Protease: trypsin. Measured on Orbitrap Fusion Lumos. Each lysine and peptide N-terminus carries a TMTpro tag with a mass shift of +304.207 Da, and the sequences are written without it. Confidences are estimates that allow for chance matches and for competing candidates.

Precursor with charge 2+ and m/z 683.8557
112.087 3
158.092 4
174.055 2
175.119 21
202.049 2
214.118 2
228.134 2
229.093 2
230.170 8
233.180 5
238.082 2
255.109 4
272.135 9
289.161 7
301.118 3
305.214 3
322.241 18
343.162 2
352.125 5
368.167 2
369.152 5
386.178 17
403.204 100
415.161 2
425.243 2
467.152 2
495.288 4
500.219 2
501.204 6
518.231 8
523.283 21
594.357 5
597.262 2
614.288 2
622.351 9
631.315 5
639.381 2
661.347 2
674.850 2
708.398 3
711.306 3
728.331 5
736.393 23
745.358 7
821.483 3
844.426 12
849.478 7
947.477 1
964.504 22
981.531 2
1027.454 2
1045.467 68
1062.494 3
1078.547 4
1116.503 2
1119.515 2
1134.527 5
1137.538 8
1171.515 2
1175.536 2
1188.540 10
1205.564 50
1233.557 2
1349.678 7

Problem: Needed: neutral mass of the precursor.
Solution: In daltons, 1365.697, from (m/z − 1.00728) × 2.

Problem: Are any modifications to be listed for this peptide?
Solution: Yes, the following: dioxidation on W1.

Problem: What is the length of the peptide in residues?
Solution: It contains 8 residues.

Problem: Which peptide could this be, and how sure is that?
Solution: W(+31.99)VNLDNNR
Probability correct: 0.90
Could also be: nothing close

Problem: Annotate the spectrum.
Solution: immonium R-NH3 (112.087), y1-NH3 (158.092), y1 (175.119), internal-VN (214.118), internal-NL (228.134), internal-NN (229.093), y2-NH3 (272.135), y2 (289.161), cleaved tag (305.214), internal-NLD (343.162), y3-NH3 (386.178), y3 (403.204), a1 (495.288), y4-H2O (500.219), y4-NH3 (501.204), y4 (518.231), b1 (523.283), a2 (594.357), y5-NH3 (614.288), b2 (622.351), y5 (631.315), precursor-H2O(2+) (674.850), a3 (708.398), y6-NH3 (728.331), b3 (736.393), y6 (745.358), a4 (821.483), y7 (844.426), b4 (849.478), b5-NH3 (947.477), b5 (964.504), b6 (1078.547)